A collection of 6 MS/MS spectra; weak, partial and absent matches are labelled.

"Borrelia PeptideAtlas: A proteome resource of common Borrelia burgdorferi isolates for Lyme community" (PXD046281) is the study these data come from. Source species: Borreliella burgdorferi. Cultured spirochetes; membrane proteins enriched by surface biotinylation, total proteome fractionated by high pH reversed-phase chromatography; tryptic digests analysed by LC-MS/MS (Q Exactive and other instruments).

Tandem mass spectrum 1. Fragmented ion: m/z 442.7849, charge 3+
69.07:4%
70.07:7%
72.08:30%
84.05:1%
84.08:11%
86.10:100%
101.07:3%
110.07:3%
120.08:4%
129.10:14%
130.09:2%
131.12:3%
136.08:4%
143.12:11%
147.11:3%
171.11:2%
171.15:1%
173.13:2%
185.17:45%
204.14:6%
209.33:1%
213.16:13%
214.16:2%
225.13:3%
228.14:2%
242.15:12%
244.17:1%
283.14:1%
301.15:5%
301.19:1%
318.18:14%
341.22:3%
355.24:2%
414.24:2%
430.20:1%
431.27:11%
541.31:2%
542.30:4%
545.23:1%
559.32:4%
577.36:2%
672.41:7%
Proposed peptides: unknown

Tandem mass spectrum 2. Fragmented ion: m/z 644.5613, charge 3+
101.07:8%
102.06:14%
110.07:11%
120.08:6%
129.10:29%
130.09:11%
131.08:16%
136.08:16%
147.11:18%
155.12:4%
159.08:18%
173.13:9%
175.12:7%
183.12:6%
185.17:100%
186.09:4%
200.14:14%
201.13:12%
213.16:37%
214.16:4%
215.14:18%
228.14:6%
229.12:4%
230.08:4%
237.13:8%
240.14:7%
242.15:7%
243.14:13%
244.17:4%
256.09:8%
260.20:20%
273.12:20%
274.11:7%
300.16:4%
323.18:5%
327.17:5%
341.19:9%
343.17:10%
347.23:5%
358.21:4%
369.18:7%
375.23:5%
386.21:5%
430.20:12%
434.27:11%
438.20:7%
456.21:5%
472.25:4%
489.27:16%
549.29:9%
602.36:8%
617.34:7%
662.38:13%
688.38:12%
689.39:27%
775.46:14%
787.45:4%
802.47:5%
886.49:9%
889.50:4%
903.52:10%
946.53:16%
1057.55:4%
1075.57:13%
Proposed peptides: unassigned

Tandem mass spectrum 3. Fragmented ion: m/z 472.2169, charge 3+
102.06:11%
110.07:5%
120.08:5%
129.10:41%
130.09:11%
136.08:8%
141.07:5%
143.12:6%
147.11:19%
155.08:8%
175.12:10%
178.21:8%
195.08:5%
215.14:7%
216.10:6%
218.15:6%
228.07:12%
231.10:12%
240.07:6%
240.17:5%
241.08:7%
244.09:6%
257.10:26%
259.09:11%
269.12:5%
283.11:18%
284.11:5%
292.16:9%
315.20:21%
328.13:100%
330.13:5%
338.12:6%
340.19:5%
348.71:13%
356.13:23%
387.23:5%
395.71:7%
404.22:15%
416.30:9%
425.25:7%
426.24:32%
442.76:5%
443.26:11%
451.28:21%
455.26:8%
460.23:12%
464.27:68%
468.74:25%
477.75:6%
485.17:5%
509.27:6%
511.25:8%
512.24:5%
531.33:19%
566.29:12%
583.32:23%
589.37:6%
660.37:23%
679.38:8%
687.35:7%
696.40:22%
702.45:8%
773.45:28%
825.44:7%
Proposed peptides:
1. (ac)-RM(ox)N(deam)T(ph)LELRDK - moderate, 75%
2. (ac)-RM(ox)NT(ph)LELRDK picked at isotope +1 - very weak, 25%
Either deamidation, or the instrument picked a heavier isotope.
Fragment ions (first sequence): 147.11 is y1; 531.33 is y4; 660.37 is y5; 773.45 is y6; 387.23 is y6++; 231.10 is b3++; 129.10 is y1-H2O; 130.09 is y1-NH3; 102.06 is E immonium

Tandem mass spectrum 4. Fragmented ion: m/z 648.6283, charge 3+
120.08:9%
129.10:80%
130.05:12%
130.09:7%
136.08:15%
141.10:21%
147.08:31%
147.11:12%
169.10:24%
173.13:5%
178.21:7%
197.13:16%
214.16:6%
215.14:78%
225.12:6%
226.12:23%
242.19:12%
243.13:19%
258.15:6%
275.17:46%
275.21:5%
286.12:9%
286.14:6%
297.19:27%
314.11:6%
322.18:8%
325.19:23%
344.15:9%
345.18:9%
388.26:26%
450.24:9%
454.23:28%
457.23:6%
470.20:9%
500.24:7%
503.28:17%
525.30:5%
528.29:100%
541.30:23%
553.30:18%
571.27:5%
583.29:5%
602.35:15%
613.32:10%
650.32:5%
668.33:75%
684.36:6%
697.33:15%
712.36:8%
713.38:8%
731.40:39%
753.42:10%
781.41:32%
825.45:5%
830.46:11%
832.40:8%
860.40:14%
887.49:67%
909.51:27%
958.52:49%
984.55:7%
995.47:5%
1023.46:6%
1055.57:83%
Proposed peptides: unassigned

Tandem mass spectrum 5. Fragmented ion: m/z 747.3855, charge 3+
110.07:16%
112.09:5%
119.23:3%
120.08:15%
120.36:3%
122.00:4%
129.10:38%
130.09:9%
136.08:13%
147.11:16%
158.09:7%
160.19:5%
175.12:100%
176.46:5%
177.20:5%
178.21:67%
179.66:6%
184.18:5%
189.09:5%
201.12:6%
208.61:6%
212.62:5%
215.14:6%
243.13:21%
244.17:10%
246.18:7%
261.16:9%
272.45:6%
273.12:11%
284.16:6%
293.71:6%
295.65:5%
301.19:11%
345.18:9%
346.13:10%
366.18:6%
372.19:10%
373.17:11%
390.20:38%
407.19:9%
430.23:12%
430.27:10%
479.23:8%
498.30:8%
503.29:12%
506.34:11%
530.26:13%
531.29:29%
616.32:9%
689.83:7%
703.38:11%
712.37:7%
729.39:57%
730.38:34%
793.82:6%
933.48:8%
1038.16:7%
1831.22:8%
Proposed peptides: unassigned

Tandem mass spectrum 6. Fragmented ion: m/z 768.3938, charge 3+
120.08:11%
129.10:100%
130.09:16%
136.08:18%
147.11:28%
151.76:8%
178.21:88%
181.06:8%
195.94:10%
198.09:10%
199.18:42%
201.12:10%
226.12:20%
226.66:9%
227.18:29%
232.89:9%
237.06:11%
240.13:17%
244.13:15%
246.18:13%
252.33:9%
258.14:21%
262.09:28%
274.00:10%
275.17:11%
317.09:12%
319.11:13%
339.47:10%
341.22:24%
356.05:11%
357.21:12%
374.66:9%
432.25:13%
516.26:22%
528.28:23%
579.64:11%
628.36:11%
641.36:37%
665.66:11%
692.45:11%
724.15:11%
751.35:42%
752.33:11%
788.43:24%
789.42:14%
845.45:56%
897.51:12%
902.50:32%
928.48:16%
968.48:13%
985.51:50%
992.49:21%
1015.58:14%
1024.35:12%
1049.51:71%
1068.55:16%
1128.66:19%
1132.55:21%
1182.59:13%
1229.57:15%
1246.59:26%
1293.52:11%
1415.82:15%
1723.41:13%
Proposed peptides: no peptide assigned